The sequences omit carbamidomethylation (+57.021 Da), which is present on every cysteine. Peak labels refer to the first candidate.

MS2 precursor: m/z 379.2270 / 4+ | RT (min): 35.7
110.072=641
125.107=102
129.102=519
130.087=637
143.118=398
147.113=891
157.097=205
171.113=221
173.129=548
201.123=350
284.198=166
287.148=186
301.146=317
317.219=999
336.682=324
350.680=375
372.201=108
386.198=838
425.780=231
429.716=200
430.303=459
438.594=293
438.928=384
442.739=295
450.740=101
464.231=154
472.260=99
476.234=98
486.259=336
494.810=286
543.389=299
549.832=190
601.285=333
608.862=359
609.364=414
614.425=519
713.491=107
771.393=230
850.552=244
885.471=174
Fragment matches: y1 147.11, y3 317.22, y4 430.30, y5 543.39, y6 614.43, y7 713.49, y8 850.55, y8²⁺ 425.78, y11²⁺ 608.86, y12³⁺ 438.59, b2 201.12, b8²⁺ 450.74, b9²⁺ 486.26, y1-H2O 129.10, y1-NH3 130.09, y10-NH3²⁺ 549.83, a2 173.13, int(VA-CO) 143.12, int(VA) 171.11, int(VAL) 284.20, int(PTQHH) 601.29, imm(H) 110.07, y12³⁺ iso1 438.93, y11²⁺ iso1 609.36
Putative peptide: LSPTQHHVALIGIK - high, 99%
PTMs: none; Formula: C69H116N20O18; Calculated mass: 1512.8776 Da; Bonds covered: 9 of 13; Source protein: Nuclear pore complex protein Nup88 (NUP88, Q99567); Residues: 116-129; Measured neutral mass: 1512.879 Da

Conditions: The sample under study is from Homo sapiens. Peptide fragmentation: HCD.